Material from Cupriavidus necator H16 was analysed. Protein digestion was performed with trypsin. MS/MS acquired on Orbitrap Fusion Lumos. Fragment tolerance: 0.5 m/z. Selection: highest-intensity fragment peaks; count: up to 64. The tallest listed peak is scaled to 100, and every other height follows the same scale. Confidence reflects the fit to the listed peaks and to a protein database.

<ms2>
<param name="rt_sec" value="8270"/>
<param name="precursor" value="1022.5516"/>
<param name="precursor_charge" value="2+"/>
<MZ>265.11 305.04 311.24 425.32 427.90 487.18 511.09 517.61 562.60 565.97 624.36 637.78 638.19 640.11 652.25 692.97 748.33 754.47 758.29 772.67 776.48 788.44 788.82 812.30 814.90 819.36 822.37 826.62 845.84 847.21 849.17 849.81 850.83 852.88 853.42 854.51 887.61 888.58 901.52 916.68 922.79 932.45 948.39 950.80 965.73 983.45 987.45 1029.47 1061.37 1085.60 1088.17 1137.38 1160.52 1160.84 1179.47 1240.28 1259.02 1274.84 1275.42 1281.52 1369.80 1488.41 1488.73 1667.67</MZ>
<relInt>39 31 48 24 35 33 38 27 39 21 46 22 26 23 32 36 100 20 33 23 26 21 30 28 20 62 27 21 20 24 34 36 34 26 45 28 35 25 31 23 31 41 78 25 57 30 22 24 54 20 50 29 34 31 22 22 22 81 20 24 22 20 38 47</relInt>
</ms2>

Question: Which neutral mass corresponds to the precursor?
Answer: 2043.089 Da = 2 × (m/z − 1.00728).

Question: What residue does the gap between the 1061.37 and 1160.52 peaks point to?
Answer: It works out to 99.15, which fits valine (V) (residue mass 99.07).

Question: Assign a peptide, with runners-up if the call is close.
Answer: VTLNGADVNVLEAPYELVK
Reliability: confident

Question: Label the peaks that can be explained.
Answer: 637.78 y11(2+) | 748.33 y6 | 819.36 y7 | 948.39 y8 | 983.45 b10 | 1061.37 y9 | 1160.52 y10 | 1488.73 y13

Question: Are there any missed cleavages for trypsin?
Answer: No missed cleavages.

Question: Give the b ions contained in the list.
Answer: b10.